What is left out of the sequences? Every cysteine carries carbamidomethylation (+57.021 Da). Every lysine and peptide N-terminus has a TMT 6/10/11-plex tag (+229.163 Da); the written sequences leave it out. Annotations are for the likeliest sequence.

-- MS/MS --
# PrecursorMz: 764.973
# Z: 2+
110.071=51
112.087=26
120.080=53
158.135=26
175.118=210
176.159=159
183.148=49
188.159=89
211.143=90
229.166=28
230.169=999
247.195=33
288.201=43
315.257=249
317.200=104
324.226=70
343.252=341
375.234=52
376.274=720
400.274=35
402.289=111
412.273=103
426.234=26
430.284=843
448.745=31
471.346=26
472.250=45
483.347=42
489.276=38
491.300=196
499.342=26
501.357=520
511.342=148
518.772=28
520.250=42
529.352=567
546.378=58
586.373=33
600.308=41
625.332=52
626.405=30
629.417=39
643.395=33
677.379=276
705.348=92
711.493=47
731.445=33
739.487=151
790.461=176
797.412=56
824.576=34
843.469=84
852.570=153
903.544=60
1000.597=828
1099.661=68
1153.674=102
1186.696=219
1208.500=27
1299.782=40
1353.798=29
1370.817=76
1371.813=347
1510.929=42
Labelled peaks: y1 376.274 | y2 491.300 | y3 677.379 | y4 790.461 | y5 903.544 | y6 1000.597 | y7 1099.661 | y8 1186.696 | b1 343.252 | b2 430.284 | b3 529.352 | b4 626.405 | b5 739.487 | b6 852.570 | b8 1153.674 | b2-H2O 412.273 | b3-H2O 511.342 | a1 315.257 | a2 402.289 | a3 501.357 | a5 711.493 | a6 824.576 | internal PL-CO 183.148 | internal PL 211.143 | internal PLL 324.226 | internal PLLWD 625.332 | whole tag 230.169
First choice: ISVPLLWDK (90%)
PTMs: only the fixed ones; Calculated mass: 1527.9430 Da; Explained intensity: 76%; Backbone bonds with an ion: 8 of 8; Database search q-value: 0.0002; Source protein: GST C-terminal domain-containing protein (NEMVEDRAFT_v1g131971, A7SU84); Protein positions: 101-109; Order not shown by the fragments: none

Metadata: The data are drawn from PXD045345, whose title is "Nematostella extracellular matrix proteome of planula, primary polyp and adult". Sample: Nematostella vectensis. Experimental condition: material: decellularized mesoglea (extracellular matrix). Enzymatic digestion was performed using trypsin. Measured on Q Exactive.